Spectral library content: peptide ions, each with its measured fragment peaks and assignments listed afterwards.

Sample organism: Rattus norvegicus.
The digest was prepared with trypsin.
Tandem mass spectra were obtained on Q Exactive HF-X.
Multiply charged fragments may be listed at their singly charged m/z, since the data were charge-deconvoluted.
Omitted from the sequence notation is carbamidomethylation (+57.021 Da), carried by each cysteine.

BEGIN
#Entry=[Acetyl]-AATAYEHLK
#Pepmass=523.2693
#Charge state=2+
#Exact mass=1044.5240
#ProductMz	intensity	annotation
100.077	7
101.072	15
102.055	13	imm E
110.072	62	imm H
114.055	15	b1
117.103	9
120.081	37
127.087	11
129.067	11
129.102	29	y1-H2O
130.085	17	y1-NH3
136.076	35	imm Y
143.119	11
145.097	37	AT-CO internal
147.113	30	y1
155.081	19	AT-H2O internal
157.134	56
158.094	9
167.082	8	b2-H2O
171.114	7
173.093	17	AT internal
173.129	13
175.119	27
185.092	34	b2
185.129	55
185.166	10
195.077	7
201.124	7
209.503	7
213.089	7
214.087	7
215.142	6
223.155	7	HL-CO internal
228.135	10
240.133	9
251.151	21	HL internal
258.144	7	a3
260.199	14	y2
267.109	12	EH internal
268.129	33	b3-H2O
286.143	9	b3
333.188	17
339.169	12	b4-H2O
372.197	10	y6-NH3++
380.189	13
397.254	26	y3
430.173	18	YEH internal
462.233	14
501.212	11	AYEH internal
526.294	14	y4
543.259	7	YEHL internal
576.318	7
586.304	6
614.306	16
632.335	31
633.341	51
689.361	39	y5
743.381	14	y6-NH3
744.381	26
760.397	100	y6
859.466	6
860.465	23
861.453	28	y7
985.437	10
END
Confidence in the match: near certain, 99%

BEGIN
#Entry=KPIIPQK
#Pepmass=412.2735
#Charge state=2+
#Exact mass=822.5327
#ProductMz	intensity	annotation
101.071	10	imm Q
101.108	8	a1
102.055	11
110.072	59
112.088	14
115.087	16
116.071	10
120.081	13
129.102	87	y1-H2O
130.085	27	y1-NH3
136.075	34
147.113	44	y1
156.111	5
157.105	6
157.134	92
158.092	16
173.129	5
175.119	59
176.120	11
183.148	16
185.128	18
197.129	6
198.125	5
209.326	7
211.145	29
215.137	7
226.117	35
244.128	7
253.166	20
258.143	12	y2-NH3
261.160	12
275.172	7	y2
286.136	6
288.201	5
324.227	10	PII internal
337.182	17
339.241	5	b3
342.114	5
346.682	8
355.198	9	y3-NH3
372.224	100	y3
385.232	21
403.226	9
403.752	6
435.293	5	b4-NH3
437.249	8
438.254	11
445.241	7
452.322	18	b4
457.293	5
484.292	7
485.298	30
509.235	14
552.282	9
553.280	24
556.269	10
574.280	19
598.396	5	y5
620.330	10
638.279	21
648.355	13
666.363	7
692.358	11
695.446	51	y6
END
Confidence in the match: near certain, 99%

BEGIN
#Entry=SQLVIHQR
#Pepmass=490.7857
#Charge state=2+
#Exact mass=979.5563
#ProductMz	intensity	annotation
101.072	11	imm Q
104.053	10
105.067	28
110.072	23	imm H
112.087	39	imm R-NH3
115.087	16
116.070	11
120.081	7
129.101	22
130.087	10
136.075	10
140.082	7
141.102	12
147.113	19
157.108	39	y1-H2O
158.092	18	y1-NH3
169.096	11
175.119	69	y1
181.061	14
185.164	12
199.071	9	b2-NH3
216.098	56	b2
237.133	8
251.152	7
259.140	12
262.138	8
297.153	8
329.181	16	b3
439.239	7
440.234	16	y3
456.570	8
470.922	8
473.255	6
476.597	10
485.263	10
510.271	9
521.258	30
533.303	8
540.283	19
553.319	34	y4
574.308	14
574.795	6
576.306	12
590.302	7
626.831	9
627.325	10
635.350	17
652.393	33	y5
653.381	13
705.351	17
705.863	7
713.874	34
714.359	15
730.407	9
765.469	43	y6
774.373	8
974.499	7
1168.630	35
1196.630	14
1218.635	25
1270.679	18
1297.660	27
1315.687	100
1412.743	18
END
Confidence in the match: near certain, 99%